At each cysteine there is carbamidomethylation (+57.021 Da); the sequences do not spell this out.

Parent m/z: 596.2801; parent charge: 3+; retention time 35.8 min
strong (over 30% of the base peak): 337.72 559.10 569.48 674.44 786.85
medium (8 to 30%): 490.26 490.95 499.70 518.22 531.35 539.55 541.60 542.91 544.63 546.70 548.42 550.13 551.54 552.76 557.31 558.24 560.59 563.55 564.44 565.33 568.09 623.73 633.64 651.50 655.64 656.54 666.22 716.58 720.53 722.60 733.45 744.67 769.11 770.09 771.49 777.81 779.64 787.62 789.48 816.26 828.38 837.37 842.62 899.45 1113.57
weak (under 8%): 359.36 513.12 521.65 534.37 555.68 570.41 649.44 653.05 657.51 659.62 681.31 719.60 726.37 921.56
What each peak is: y3 at 359.36, y4 at 490.26, y6 at 674.44, y6++ at 337.72, y7 at 789.48, y14++ at 786.85, y15++ at 837.37, b6 at 681.31, b10 at 1113.57, b10++ at 557.31, b12++ at 649.44, b5-H2O at 534.37, b9-H2O++ at 490.95, b10-H2O++ at 548.42, b14++ or y7-H2O at 771.49
Top candidate: ITAEHETTDDPSMLAR (near certain, 99%)
Chemical formula: C73H119N21O29S | Intensity explained: 29% | Bond coverage: 7 of 15 | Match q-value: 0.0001 | From protein: Potassium voltage-gated channel subfamily KQT member 5 (Kcnq5, Q9JK45) | Protein's organism: Mus musculus | Precursor neutral mass: 1785.818 Da

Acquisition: The study's record names Mus musculus and Rattus norvegicus. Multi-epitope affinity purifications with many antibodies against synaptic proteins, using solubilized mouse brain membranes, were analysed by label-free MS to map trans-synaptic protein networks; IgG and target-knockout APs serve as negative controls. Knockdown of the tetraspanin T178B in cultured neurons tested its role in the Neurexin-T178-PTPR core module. enzyme=trypsin. Fragmentation used: CID. Fragment m/z values are accurate only to about 0.5.